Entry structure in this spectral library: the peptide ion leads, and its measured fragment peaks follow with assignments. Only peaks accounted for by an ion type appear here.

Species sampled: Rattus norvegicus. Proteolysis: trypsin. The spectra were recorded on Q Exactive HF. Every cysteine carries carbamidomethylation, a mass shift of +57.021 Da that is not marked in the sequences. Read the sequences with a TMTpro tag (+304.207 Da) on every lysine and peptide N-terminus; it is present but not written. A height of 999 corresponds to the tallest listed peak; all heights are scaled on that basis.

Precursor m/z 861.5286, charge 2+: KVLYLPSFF
(120.081 193) = F immonium
(305.215 46) = cleaved tag
(313.152 151) = y2
(332.161 44) = int PSF
(497.240 170) = y4
(737.517 120) = b1
(921.675 45) = a3
(949.670 377) = b3
(1084.738 186) = a4
(1112.733 999) = b4
(1197.822 191) = a5
(1225.817 996) = b5
(1391.892 101) = b7-H2O
(1409.903 163) = b7
(1538.960 52) = b8-H2O
(1722.047 174) = prec
Reliability: highly likely, 95%